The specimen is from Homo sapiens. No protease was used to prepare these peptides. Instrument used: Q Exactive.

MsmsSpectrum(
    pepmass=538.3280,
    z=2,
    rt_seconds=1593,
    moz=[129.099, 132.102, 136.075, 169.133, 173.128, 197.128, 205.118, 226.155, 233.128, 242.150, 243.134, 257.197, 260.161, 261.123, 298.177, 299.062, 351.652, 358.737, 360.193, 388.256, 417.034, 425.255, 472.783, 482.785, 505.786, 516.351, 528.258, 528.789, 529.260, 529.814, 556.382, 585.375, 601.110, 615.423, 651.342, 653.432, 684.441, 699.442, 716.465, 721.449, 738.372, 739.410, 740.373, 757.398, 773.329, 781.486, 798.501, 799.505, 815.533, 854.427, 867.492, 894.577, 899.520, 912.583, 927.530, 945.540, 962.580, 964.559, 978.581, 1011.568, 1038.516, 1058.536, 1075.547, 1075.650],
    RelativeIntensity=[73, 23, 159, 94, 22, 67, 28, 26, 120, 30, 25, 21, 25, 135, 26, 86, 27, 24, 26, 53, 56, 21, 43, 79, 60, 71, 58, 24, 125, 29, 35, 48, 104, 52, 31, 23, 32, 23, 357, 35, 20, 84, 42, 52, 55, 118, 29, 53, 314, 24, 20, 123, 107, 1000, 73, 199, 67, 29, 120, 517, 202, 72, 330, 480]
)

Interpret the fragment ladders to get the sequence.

At charge 2+, a precursor m/z of 538.3280 gives a neutral mass of 1074.641 Da.

The y-ion series, read from the C-terminus, with a start of 19.018 (water plus a proton):
y1 132.102: +113.084 = L/I
y2 260.161: +128.059 = Q
y3 388.256: +128.095 = K
y4 516.351: +128.095 = K
y5 615.423: +99.072 = V
y6 716.465: +101.042 = T
y7 815.533: +99.068 = V
y8 912.583: +97.050 = P
Step from the last y ion to MH+: 163.07 = Y

Stepping through the b ions from the N-terminus, beginning from a proton (1.007):
b2 261.123: +260.116 = a mass that would fit L/I + M(+15.99), or P + Y
b3 360.193: +99.070 = V

Matched to YPVTVKKQL, 1074.644 Da calc. The steps do not tell L from I, so the letters chosen there are not shown by the ladders.

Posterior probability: 99%
Peaks accounted for: 912.583 is y8, 1075.650 is parent, 716.465 is y6, 815.533 is y7, 136.075 is immonium Y, 261.123 is b2, 894.577 is y8-H2O, 233.128 is a2, 169.133 is int PV-CO, 927.530 is b8-NH3, 516.351 is y4, 197.128 is int PV, 388.256 is y3, 615.423 is y5, 472.783 is b8++, 242.150 is y2-H2O, 529.814 is parent-NH3++, 360.193 is b3, 298.177 is int PVT, 260.161 is y2, 243.134 is y2-NH3, 358.737 is y6++, 653.432 is int PVTVKK, 132.102 is y1, 699.442 is y6-NH3, 257.197 is int KK